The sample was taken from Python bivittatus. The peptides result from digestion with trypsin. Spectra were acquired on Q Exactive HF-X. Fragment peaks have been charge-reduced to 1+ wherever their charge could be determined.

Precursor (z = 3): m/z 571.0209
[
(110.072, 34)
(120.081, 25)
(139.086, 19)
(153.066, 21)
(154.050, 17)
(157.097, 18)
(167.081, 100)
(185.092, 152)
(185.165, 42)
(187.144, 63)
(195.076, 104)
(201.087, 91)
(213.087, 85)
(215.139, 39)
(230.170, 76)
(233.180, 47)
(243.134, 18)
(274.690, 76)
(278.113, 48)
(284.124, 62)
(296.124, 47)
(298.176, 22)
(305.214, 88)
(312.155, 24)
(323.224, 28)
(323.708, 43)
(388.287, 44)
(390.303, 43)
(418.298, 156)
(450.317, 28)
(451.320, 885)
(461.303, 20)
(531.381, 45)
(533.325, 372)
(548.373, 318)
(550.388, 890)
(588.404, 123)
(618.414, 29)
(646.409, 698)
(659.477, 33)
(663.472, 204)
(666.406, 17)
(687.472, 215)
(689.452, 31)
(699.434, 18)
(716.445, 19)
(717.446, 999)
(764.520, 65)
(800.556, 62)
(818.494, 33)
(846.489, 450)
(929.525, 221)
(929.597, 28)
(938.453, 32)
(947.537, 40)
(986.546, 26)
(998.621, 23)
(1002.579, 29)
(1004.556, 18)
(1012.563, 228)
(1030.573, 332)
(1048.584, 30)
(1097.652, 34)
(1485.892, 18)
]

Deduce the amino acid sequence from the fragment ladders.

A precursor at m/z 571.0209 with charge 3+ means a neutral mass of 1710.041 Da.

y series, read from the C-terminus, beginning at water plus a proton (19.018):
y1 451.320: +432.302 = K(+304.21)
y2 550.388: +99.068 = V
y3 663.472: +113.084 = L/I
y4 764.520: +101.048 = T
Between the last y ion and the whole peptide (MH+): 946.53 = unidentified residues

Here is the b series, read from the N-terminus and starting from a proton (1.007):
b1 418.298: +417.291 = L/I with the terminal +304.21
b2 533.325: +115.027 = D
b3 646.409: +113.084 = L/I
b4 717.446: +71.037 = A
b5 846.489: +129.043 = E
b6 947.537: +101.048 = T
b7 1048.584: +101.047 = T
From the last b ion to the whole peptide (MH+ - H2O): 644.45 = unidentified residues

With a calculated mass of 1710.042 Da, [+304.2071]-LDLAETTLVK[+304.2071] is the matched peptide. The mass differences alone cannot distinguish L from I.

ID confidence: 99%
Ions assigned: 451.32 = y1 | 550.39 = y2 | 663.47 = y3 | 764.52 = y4 | 418.30 = b1 | 533.33 = b2 | 646.41 = b3 | 717.45 = b4 | 846.49 = b5 | 947.54 = b6 | 1048.58 = b7 | 699.43 = b4-H2O | 929.53 = b6-H2O | 1030.57 = b7-H2O | 390.30 = a1 | 618.41 = a3 | 689.45 = a4 | 818.49 = a5 | 187.14 = int TL-CO | 201.09 = int AE | 215.14 = int TL | 305.21 = cleaved tag